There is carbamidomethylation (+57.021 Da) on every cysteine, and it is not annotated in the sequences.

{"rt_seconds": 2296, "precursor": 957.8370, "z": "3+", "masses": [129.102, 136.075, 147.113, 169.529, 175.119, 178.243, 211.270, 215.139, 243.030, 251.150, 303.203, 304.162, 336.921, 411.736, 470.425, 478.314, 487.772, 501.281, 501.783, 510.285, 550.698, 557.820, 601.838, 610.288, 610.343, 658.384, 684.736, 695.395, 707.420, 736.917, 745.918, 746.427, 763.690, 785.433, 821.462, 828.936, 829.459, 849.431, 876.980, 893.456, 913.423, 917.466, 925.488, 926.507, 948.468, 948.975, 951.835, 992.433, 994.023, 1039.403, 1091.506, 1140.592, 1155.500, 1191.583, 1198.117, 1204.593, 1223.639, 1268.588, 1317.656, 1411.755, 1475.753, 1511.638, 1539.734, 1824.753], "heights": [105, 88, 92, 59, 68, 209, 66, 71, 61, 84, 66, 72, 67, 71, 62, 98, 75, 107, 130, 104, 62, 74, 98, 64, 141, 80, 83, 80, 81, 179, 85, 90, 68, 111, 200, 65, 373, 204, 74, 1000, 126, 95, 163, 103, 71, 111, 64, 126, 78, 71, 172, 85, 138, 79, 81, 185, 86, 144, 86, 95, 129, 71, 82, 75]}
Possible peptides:
1) KVHLSAANPTLSLGTILVQDDEKM(ox)M(ox)K [90%]
Modifications: oxidation on M24 and oxidation on M25 | Molecular formula: C123H211N33O41S2 | Calculated monoisotopic mass: 2870.4882 Da | Error: +0.3 ppm | Intensity explained: 33% | Cleavages seen: 11 of 25 | Stretches of unproven order: K1-L4, S5-A7, P9-T10, L11-S12, V18-M25
Identified fragments:
y1-H2O	129.102
y1	147.113
b4	478.314
b10-H2O 2+	501.281
b10-H2O 2+ isotope	501.783
b10 2+	510.285
b11-H2O 2+	557.820
b12 2+	610.343
b14 2+	695.395
b7	707.420
b15-H2O 2+	736.917
b15 2+	745.918
b8	821.462
precursor-H2O 3+	951.835
y8-CH4SO	992.433
y8-NH3	1039.403
y9-CH4SO	1091.506
y9	1155.500
y10-CH4SO	1204.593
y10	1268.588
y13	1539.734

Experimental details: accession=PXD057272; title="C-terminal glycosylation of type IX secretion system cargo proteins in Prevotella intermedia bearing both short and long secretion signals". The sample was prepared from Prevotella intermedia ATCC 25611 = DSM 20706. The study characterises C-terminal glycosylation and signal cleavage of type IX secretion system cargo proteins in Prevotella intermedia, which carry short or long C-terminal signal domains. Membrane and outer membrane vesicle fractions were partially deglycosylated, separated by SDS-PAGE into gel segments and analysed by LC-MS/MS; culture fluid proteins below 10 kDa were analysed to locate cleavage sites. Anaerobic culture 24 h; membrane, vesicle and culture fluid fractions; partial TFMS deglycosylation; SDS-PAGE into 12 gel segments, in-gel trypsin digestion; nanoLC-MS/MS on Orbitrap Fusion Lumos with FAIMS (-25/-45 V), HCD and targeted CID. Recorded for this sample: strain: ATCC 25611; medium: brain-heart infusion and tryptic soy broth with hemin, vitamin K and cysteine; time: 24 h growth. enzyme=trypsin. Spectrometer: Orbitrap Fusion Lumos.